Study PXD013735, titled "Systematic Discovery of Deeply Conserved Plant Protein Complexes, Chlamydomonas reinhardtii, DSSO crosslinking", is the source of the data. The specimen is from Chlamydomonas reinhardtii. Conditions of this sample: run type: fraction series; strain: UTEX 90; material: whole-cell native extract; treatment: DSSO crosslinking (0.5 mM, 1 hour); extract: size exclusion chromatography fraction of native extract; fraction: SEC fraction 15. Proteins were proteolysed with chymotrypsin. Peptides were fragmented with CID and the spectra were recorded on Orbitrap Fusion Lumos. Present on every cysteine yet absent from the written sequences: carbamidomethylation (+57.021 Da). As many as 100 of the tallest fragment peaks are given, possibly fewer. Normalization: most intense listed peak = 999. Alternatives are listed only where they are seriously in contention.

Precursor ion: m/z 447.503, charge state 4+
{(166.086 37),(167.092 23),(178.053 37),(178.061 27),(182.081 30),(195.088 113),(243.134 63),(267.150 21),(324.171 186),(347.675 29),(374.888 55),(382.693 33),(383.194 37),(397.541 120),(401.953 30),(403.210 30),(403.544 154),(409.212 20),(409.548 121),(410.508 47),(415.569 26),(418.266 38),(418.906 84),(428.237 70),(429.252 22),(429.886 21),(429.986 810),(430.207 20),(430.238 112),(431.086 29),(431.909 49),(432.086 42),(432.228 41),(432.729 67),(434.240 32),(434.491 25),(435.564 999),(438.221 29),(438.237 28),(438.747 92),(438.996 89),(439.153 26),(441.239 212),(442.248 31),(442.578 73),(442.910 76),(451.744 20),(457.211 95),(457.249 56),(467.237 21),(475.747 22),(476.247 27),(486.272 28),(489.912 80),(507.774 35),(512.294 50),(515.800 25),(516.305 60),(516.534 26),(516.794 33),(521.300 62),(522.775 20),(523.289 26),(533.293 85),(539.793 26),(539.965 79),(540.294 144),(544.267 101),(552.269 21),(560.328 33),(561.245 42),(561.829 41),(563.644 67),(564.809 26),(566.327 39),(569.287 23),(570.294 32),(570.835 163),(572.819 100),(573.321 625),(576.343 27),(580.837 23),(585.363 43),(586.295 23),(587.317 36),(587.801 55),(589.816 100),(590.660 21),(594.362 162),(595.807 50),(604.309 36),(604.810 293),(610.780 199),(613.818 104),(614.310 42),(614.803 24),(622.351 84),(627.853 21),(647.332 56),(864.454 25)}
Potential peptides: {"EKVGKEGVITVNDGKTL": 0.65}
Precursor neutral mass: 1785.983 Da
Fragment assignments:
  324.171 y6^2+
  570.835 b11^2+
  533.293 y5
  418.906 b12^3+
  521.300 b10^2+
  647.332 y6
  457.249 b13^3+
  512.294 b10-H2O^2+
  561.829 b11-H2O^2+
  418.266 y4
  627.853 b12^2+
  267.150 y5^2+